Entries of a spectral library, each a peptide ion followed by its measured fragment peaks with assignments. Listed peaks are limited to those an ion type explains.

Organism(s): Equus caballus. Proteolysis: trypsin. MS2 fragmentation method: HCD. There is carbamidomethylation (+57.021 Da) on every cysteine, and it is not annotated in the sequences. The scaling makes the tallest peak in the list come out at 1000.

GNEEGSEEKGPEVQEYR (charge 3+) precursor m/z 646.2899
155.045 = 292 "b2-NH3"
172.072 = 336 "b2"
175.119 = 152 "y1"
199.072 = 102 "internal SE-H2O"
217.082 = 109 "internal SE"
227.102 = 40 "internal PE"
231.098 = 86 "internal EE-CO"
240.134 = 221 "internal EK-H2O"
241.082 = 161 "internal EE-H2O"
258.145 = 26 "internal EK"
259.092 = 157 "internal EE"
283.103 = 22 "b3-H2O"
284.088 = 241 "b3-NH3"
301.114 = 150 "b3"
321.155 = 23 "y2-NH3"
338.182 = 339 "y2"
403.147 = 38 "internal EEGS"
460.728 = 46 "y7++"
467.225 = 105 "y3"
553.285 = 146 "y9++"
595.282 = 245 "y4"
608.803 = 31 "y10-H2O++"
617.805 = 24 "y10++"
673.323 = 43 "y11-H2O++"
694.349 = 262 "y5"
725.840 = 31 "y12++"
745.351 = 89 "y13-H2O++"
754.353 = 192 "y13++"
805.387 = 45 "y6-H2O"
818.876 = 46 "y14++"
823.395 = 98 "y6"
874.882 = 22 "y15-NH3++"
883.401 = 23 "y15++"
920.448 = 402 "y7"
977.468 = 1000 "y8"
1105.565 = 185 "y9"
1234.608 = 37 "y10"
Estimated confidence: 99%

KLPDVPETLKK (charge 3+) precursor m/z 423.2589
147.113 = 604 "y1"
224.176 = 187 "b2-H2O"
225.160 = 146 "b2-NH3"
242.186 = 680 "b2"
257.197 = 182 "y2-H2O"
275.208 = 491 "y2"
310.141 = 344 "internal PET-H2O"
312.155 = 976 "internal PDV"
326.171 = 336 "internal LPD"
328.150 = 780 "internal PET"
358.220 = 268 "y6++"
388.292 = 161 "y3"
437.241 = 177 "b4-NH3"
441.234 = 238 "internal PETL"
454.266 = 728 "b4"
489.340 = 450 "y4"
525.339 = 211 "a5"
536.309 = 188 "b5-NH3"
553.333 = 227 "b5"
569.333 = 175 "internal PETLK"
600.373 = 175 "y5-H2O"
618.384 = 374 "y5"
697.420 = 124 "y6-H2O"
715.435 = 1000 "y6"
814.511 = 110 "y7"
Estimated confidence: 99%

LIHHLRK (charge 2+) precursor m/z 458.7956
147.113 = 62 "y1"
199.181 = 392 "a2"
227.175 = 33 "b2"
247.131 = 37 "internal HH-CO"
251.150 = 156 "b4++"
268.669 = 21 "y4-NH3++"
275.125 = 192 "internal HH"
277.182 = 247 "y4++"
286.187 = 42 "y2-NH3"
303.214 = 93 "y2"
337.199 = 56 "y5-NH3++"
345.711 = 722 "y5++"
364.234 = 204 "b3"
388.209 = 34 "internal IHH"
399.270 = 53 "y3-NH3"
402.254 = 94 "y6++"
407.251 = 64 "internal HLR"
416.298 = 279 "y3"
535.348 = 25 "y4-H2O"
536.331 = 113 "y4-NH3"
544.310 = 44 "internal HHLR"
553.357 = 1000 "y4"
673.392 = 70 "y5-NH3"
690.416 = 655 "y5"
803.499 = 47 "y6"
Estimated confidence: 99%